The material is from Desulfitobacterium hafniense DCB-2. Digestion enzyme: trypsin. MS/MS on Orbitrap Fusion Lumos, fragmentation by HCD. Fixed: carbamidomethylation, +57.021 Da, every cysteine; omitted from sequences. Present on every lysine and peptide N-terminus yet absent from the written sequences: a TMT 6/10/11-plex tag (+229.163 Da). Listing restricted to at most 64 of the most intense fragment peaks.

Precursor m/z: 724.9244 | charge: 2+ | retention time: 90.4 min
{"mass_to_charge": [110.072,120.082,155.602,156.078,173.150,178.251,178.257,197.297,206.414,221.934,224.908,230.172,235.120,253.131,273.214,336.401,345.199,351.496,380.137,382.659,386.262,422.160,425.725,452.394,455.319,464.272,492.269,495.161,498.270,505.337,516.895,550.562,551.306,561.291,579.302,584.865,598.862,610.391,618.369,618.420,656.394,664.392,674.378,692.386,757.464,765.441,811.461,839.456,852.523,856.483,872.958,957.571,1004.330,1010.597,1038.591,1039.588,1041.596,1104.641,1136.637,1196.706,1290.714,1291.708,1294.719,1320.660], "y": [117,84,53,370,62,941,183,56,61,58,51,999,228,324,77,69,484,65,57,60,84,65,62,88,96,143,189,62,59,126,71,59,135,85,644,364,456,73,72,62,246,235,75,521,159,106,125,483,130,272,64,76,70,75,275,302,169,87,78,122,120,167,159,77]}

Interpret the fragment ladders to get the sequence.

With a charge of 2+, the precursor at m/z 724.9244 amounts to 1447.834 Da as a neutral molecule.

Start at 19.018 (water plus a proton) and follow the y series from the C-terminus:
y1 156.078: +137.060 = H
y2 253.131: +97.053 = P
y3 610.391: +357.260 = K(+229.16)
y4 757.464: +147.073 = F
y6 957.571: +200.107 = a gap (could be L/I + S, or T + V, in either order)
y7 1104.641: +147.070 = F
From the end of the y ladder to the whole peptide (MH+): 344.20 = D with the terminal +229.16

b series (read from the N-terminus; start 1.007, a proton):
b1 345.199: +344.192 = D with the terminal +229.16
b2 492.269: +147.070 = F
b3 579.302: +87.033 = S
b4 692.386: +113.084 = L/I
b5 839.456: +147.070 = F
b6 1196.706: +357.250 = K(+229.16)
Last b ion to MH+ minus water: 234.12 = a gap (could be H + P, in either order)

The spectrum matches DFSIFKPH, whose calculated mass is 1447.823 Da. These steps cannot tell L from I.

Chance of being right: 99%
Assignments:
156.078  y1
253.131  y2
610.391  y3
757.464  y4
957.571  y6
1104.641  y7
345.199  b1
492.269  b2
579.302  b3
692.386  b4
839.456  b5
1196.706  b6
598.862  b6++
235.120  y2-H2O
561.291  b3-H2O
674.378  b4-H2O
464.272  a2
551.306  a3
664.392  a4
811.461  a5
618.420  int(IFK)
110.072  immonium H
120.082  immonium F
230.172  whole tag